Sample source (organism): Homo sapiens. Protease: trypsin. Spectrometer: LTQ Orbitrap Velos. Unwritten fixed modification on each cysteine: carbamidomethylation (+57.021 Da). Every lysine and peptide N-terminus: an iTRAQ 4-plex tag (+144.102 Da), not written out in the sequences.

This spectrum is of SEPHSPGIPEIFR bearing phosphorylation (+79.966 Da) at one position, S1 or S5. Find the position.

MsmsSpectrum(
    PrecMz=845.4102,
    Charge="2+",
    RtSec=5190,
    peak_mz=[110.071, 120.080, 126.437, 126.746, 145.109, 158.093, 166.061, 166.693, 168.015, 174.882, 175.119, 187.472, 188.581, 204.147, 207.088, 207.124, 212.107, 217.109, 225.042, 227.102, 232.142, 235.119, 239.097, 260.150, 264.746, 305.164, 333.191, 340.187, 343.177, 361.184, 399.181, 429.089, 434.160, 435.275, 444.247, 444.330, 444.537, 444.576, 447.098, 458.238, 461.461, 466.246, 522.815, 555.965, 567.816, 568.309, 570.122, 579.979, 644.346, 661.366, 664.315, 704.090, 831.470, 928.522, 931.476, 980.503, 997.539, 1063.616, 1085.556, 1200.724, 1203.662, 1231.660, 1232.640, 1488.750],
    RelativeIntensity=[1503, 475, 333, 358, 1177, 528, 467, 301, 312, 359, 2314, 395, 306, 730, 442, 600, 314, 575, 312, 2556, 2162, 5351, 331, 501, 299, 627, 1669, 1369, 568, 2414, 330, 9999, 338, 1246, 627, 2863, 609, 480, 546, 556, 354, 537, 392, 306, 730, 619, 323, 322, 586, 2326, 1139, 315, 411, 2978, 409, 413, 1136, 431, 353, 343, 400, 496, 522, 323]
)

b1 at 232.142, b2 at 361.184 and b3 at 458.238 will fit S5 but will not fit S1. The modification sits at S5, so the peptide is SEPHS(+79.97)PGIPEIFR.

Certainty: 99%
Annotation:
internal PH	235.119
y8	928.522
internal EP	227.102
b2	361.184
y5	661.366
y1	175.119
b1	232.142
a2	333.191
imm. H	110.071
internal IPE	340.187
y3	435.275
cleaved tag	145.109
b5-H3PO4	664.315
y9-H3PO4	997.539
a1	204.147
y2-NH3	305.164
internal PH-CO	207.124
y5-NH3	644.346
b2-H2O	343.177
b3	458.238
b8-H3PO4²⁺	466.246
y1-NH3	158.093
y11-H3PO4	1231.660
imm. F	120.080
y7	831.470
b8-H3PO4	931.476